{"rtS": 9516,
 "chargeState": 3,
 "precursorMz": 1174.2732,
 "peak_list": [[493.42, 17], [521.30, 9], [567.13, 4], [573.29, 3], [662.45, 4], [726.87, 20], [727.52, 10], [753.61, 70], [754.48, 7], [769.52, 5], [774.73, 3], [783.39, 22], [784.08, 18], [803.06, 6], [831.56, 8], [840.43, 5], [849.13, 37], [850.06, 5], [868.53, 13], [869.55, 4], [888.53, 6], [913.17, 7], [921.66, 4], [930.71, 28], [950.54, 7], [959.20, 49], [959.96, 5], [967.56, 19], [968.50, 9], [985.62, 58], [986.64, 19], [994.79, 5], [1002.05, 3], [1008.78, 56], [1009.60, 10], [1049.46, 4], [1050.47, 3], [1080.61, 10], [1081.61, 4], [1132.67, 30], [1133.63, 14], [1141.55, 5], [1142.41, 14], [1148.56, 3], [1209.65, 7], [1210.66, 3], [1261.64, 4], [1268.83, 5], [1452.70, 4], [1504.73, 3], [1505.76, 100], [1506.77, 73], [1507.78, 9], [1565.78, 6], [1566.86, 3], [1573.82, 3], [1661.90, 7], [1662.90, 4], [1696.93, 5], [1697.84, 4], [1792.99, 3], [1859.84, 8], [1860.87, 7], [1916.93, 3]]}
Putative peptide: (tmt)-DNNPVVVLENELMYGVPFEFPPEAQSK(tmt) - almost certain
Mods: a TMT 6/10/11-plex tag on the N-terminus and a TMT 6/10/11-plex tag on K27; Theoretical neutral mass: 3519.8002 Da; Explained intensity: 83%; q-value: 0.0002; Protein: Pyruvate dehydrogenase E1 component subunit beta, mitochondrial (PDHB, P11177)
Peak annotations: y7++ = 493.42, b3 = 573.29, y4 = 662.45, b11++ = 726.87, y11++ = 753.61, b5 = 769.52, b12++ = 783.39, y12++ = 803.06, y13++ = 831.56, b13++ = 849.13, b6 = 868.53, b6 13C = 869.55, y6 = 888.53, y14++ = 913.17, b14-H2O++ = 921.66, b14++ = 930.71, b15++ = 959.20, b7 = 967.56, y7 = 985.62, y7 13C = 986.64, b16++ = 1008.78, b8 = 1080.61, b8 13C = 1081.61, y8 = 1132.67, y8 13C = 1133.63, b9 = 1209.65, b9 13C = 1210.66, y9 = 1261.64, b11 = 1452.70, y11 = 1505.76, y11 13C = 1506.77, b12 = 1565.78, b12 13C = 1566.86, y13 = 1661.90, y13 13C = 1662.90, b13 = 1696.93, b13 13C = 1697.84, b14 = 1859.84, b14 13C = 1860.87, b15 = 1916.93

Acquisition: In terms of species, the sample is from Homo sapiens. The digesting enzyme was trypsin. Fragmentation: CID; instrument: Orbitrap Fusion Lumos. Low-resolution MS/MS; allow 0.5 m/z on fragment masses.